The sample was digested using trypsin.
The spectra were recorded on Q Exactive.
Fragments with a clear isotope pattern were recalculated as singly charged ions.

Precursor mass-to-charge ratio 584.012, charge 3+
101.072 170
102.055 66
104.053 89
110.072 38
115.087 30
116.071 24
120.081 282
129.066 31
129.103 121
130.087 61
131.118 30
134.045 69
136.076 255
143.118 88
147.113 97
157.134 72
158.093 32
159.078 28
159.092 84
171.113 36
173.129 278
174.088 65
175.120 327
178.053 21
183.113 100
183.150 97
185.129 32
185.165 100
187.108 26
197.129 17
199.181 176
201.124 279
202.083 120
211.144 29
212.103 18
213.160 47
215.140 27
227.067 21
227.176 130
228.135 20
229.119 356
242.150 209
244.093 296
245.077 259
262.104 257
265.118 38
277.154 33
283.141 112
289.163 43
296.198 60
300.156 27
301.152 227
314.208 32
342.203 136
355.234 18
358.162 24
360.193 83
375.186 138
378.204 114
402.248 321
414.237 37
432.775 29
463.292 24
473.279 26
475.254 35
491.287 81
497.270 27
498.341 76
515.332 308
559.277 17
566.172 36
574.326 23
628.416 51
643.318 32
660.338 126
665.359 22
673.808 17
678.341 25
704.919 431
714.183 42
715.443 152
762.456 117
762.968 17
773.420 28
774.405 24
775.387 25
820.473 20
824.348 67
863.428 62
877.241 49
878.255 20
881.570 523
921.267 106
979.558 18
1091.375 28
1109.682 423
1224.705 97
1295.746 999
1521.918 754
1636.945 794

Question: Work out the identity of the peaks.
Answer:
* 175.120 = y1
* 498.341 = y4
* 881.570 = y7
* 1109.682 = y9
* 1224.705 = y10
* 1295.746 = y11
* 704.919 = y12(2+)
* 1521.918 = y13
* 1636.945 = y14
* 229.119 = b2
* 342.203 = b3
* 158.093 = y1-NH3
* 432.775 = y7-NH3(2+)
* 201.124 = a2
* 314.208 = a3
* 157.134 = internal IA-CO
* 183.150 = internal LP-CO
* 185.129 = internal IA
* 199.181 = internal LI-CO
* 211.144 = internal LP
* 227.176 = internal LI
* 300.156 = internal IAD

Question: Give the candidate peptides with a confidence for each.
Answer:
1. IDLIADLDNRLPLLR: 99%